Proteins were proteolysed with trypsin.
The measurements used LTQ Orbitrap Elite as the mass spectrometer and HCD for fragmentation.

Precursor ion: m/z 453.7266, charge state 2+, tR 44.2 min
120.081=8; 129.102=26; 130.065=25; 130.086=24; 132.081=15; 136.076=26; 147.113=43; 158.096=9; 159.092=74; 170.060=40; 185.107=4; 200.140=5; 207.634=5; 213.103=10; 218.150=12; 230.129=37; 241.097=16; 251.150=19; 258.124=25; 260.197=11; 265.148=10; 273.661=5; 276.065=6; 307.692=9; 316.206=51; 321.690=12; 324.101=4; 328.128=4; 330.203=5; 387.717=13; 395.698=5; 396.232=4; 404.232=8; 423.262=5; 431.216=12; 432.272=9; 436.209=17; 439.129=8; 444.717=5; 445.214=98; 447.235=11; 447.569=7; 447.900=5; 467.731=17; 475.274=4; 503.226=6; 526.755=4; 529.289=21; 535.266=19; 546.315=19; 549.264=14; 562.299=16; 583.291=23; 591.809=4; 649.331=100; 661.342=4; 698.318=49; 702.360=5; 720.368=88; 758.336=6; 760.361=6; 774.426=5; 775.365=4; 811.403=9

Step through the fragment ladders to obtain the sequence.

For the precursor at m/z 453.7266 in charge state 2+, the neutral mass is 905.439 Da.

y ladder, read from the C-terminal end, beginning with water plus a proton (19.018):
y1 147.113: +128.095 = K
y2 218.150: +71.037 = A
y3 404.232: +186.082 = W
y5 562.299: +158.067 = perhaps A + S, or G + T (order unknown)
y6 649.331: +87.032 = S
y7 720.368: +71.037 = A
Between the last y ion and the whole peptide (MH+): 186.08 = W

The b series goes from the N-terminus, and its starting value is a proton (1.007):
b2 258.124: +257.117 = perhaps A + W, or E + Q (order unknown)
b 503.226: +245.102 = perhaps M + N (order unknown)
Final b -> MH+ less water: 385.21 = residues not identified by this step

From these steps alone: WAS[gap 158.067]WAK.

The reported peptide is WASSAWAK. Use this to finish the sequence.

SA weighs 158.069, for the gap of 158.067.
Peptide mass: 905.440 Da (calculated).

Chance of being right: 99%
Fragment annotation: 649.331: y6, 445.214: prec-NH3(2+), 720.368: y7, 159.092: immonium W, 147.113: y1, 230.129: a2, 129.102: y1-H2O, 258.124: b2, 130.086: y1-NH3, 562.299: y5, 218.150: y2, 404.232: y3, 503.226: b5, 444.717: prec-H2O(2+), 702.360: y7-H2O, 200.140: y2-H2O
Likely interfering peptide: RKFNIDC[+57.0215]YLK (3+), giving 260.197: y2, 423.262: y3, 432.272: b3, 546.315: b4, 583.291: y4, 698.318: y5, 774.426: b6, 811.403: y6